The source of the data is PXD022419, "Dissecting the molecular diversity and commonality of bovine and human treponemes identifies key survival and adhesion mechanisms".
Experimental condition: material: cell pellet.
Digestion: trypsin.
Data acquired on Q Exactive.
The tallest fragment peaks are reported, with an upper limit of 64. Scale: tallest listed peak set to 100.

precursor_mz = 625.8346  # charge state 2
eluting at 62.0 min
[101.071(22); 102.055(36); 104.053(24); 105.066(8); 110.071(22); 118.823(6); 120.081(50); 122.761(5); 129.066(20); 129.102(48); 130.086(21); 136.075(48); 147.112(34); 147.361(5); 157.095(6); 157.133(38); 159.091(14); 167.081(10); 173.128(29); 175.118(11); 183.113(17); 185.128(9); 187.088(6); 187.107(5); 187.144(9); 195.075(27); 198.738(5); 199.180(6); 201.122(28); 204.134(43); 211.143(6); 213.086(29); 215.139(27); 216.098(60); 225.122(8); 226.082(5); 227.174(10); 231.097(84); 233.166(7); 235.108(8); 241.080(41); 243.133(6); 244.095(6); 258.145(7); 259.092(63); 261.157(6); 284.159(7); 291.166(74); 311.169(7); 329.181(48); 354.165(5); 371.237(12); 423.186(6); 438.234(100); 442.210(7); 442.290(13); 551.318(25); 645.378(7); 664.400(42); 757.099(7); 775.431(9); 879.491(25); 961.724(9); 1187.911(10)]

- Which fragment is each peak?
  y1 147.11
y2 204.13
y3 291.17
y4 438.23
y5 551.32
y6 664.40
y8 879.49
b2 259.09
y1-H2O 129.10
y1-NH3 130.09
y2-NH3 187.11
y7-NH3 775.43
b2-H2O 241.08
b3-H2O 354.17
a1 102.06
a2 231.10
int(IS-CO) 173.13
int(IS-H2O) 183.11
int(LI-CO) 199.18
int(IS) 201.12
int(EI-CO) 215.14
int(SQ) 216.10
int(EI-H2O) 225.12
int(LI) 227.17
int(IF-CO) 233.17
int(FS) 235.11
int(EI) 243.13
int(IF) 261.16
int(ISQ-H2O) 311.17
int(ISQ) 329.18
Imm-Q 101.07
Imm-F 120.08

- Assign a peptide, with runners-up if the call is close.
  EEISQLIFSGK (almost certain, 99%)

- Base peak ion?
  m/z 438.234 is due to y4, that is, the last 4 residues (FSGK), charge 1+.

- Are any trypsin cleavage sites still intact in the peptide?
  None were missed.

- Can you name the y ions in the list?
  y1, y2, y3, y4, y5, y6 and y8.

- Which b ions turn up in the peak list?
  b2.